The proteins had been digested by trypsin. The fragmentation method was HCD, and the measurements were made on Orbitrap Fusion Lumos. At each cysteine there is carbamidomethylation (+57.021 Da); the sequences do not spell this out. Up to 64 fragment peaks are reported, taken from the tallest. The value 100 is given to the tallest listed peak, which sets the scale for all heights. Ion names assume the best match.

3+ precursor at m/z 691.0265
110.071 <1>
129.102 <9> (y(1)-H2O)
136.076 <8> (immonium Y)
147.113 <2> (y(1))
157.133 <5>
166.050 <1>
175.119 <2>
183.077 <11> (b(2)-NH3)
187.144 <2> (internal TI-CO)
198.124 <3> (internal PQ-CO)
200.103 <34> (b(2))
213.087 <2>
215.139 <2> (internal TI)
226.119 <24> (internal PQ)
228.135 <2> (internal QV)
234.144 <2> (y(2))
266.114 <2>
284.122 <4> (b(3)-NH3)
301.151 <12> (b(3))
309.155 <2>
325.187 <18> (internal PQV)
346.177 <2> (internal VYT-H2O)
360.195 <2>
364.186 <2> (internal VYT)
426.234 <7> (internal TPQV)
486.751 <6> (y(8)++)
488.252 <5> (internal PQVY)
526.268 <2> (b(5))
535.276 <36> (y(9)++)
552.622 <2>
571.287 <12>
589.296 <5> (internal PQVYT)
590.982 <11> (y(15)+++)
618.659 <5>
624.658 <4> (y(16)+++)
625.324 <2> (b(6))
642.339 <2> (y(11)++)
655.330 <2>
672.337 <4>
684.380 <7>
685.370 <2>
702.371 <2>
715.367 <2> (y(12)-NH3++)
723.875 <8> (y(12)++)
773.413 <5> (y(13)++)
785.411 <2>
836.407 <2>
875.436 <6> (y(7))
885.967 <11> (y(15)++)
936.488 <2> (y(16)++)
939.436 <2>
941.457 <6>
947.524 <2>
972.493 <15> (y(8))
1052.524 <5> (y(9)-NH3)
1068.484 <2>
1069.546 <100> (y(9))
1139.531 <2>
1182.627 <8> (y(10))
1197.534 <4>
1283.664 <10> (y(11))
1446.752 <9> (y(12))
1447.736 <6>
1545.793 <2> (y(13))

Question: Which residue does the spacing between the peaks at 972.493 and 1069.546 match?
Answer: The two peaks differ by 97.053; this matches proline (P), residue mass 97.053.

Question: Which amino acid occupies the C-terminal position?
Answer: Lysine, i.e. K.

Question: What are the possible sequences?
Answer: AQTPQVYTIPPPREQMSK (confidence 99%)